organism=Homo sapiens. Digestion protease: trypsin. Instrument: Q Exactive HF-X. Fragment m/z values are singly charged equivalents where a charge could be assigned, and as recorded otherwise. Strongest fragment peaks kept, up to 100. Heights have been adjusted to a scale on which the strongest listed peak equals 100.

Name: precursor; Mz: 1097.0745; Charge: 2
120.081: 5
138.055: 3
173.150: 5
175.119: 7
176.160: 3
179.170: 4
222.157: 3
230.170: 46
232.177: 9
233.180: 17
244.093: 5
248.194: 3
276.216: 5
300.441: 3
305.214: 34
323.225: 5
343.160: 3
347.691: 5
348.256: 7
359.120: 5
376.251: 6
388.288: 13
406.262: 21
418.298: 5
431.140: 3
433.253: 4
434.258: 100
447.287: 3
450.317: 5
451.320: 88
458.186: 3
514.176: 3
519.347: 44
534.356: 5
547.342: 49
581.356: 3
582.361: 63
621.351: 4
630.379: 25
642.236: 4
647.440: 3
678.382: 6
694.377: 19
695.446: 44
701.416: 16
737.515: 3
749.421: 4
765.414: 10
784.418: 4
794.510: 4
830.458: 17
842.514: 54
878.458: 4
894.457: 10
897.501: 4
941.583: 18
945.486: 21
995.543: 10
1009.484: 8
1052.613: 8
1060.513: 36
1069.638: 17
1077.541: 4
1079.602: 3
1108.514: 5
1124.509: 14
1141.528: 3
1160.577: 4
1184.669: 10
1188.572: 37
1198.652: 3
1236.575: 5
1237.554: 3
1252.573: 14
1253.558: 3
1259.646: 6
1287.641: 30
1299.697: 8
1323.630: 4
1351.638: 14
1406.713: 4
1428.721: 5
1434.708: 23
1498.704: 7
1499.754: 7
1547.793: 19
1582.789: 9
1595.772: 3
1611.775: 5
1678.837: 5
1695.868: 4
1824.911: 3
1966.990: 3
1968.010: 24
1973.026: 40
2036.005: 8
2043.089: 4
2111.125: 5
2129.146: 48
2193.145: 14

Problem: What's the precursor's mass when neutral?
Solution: First m/z − 1.00728, then × 2: 2192.134 Da.

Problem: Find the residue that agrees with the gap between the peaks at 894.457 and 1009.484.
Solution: The residue matching the gap of 115.027 is aspartate (D), residue mass 115.027.

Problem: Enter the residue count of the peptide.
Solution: 13 residues in total.

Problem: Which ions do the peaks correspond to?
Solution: 434.26 = b1; 451.32 = y1; 582.36 = y2; 842.51 = y4; 547.34 = b2; 519.35 = a2; 695.45 = y3; 1188.57 = b8-CH4SO; 1060.51 = b7-CH4SO; 305.21 = intact tag; 1287.64 = b9-CH4SO; 630.38 = b3-CH4SO; 1434.71 = b10-CH4SO; 406.26 = a1; 945.49 = b6-CH4SO; 694.38 = b3; 1547.79 = b11-CH4SO; 941.58 = y5; 830.46 = b5-CH4SO; 1069.64 = y6; 701.42 = b4-CH4SO; 1351.64 = b9; 2193.15 = parent; 1124.51 = b7; 1252.57 = b8; 765.41 = b4; 1184.67 = y7; 894.46 = b5; 1009.48 = b6; 1052.61 = y6-NH3; 1299.70 = y8; 1498.70 = b10; 244.09 = int. DQ; 359.12 = int. DDQ; 1678.84 = b12-CH4SO; 120.08 = immonium F; 431.14 = int. AEDD; 343.16 = int. DQV; 458.19 = int. DDQV

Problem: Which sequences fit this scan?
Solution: (+304.21)-EIM(+15.99)AEDDQVFLMK(+304.21)
Match probability: 0.99